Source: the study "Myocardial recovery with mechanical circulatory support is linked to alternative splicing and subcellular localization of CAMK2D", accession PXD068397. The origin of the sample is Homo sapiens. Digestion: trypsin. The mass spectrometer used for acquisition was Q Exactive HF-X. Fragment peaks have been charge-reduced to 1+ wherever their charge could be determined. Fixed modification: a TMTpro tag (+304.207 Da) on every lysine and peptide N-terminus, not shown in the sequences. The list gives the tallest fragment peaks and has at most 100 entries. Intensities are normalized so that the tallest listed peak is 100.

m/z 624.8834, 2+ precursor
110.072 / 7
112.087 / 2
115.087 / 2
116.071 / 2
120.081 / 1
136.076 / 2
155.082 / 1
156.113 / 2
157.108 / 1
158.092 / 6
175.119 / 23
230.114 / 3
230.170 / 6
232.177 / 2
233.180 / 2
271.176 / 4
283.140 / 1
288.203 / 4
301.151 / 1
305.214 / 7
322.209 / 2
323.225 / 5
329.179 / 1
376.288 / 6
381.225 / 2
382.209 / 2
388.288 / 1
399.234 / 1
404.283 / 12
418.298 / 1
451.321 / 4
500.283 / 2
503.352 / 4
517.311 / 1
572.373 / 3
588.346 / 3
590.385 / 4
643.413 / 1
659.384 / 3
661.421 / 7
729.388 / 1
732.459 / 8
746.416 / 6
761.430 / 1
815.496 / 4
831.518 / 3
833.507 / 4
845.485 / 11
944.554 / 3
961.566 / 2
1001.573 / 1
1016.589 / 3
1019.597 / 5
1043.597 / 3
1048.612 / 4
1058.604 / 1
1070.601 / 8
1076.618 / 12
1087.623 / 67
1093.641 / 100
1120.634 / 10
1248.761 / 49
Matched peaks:
mz,ion
175.12,y1 +R
288.20,y2 +L
517.31,y4 +TQ
588.35,y5 +A
659.38,y6 +A
746.42,y7 +S
845.49,y8 +V
404.28,b1 +V
503.35,b2 +V
590.39,b3 +S
661.42,b4 +A
732.46,b5 +A
833.51,b6 +T
961.57,b7 +Q
157.11,y1-H2O
158.09,y1-NH3
271.18,y2-NH3
399.23,y3-NH3
500.28,y4-NH3
729.39,y7-NH3
572.37,b3-H2O
643.41,b4-H2O
815.50,b6-H2O
376.29,a1
1248.76,precursor
230.11,internal-SAA
283.14,internal-ATQ-H2O
301.15,internal-ATQ
112.09,Imm-R-NH3
305.21,intact tag
Top candidate: VVSAATQLR (0.99)
Chemical formula: C48[13C]7H98N14[15N]2O16 | Calculated monoisotopic mass: 1247.7522 Da | Share of listed intensity explained: 41% | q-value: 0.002 | Protein match: Reticulon-2 (RTN2, O75298) | Protein positions: 439-447 | Organism: Homo sapiens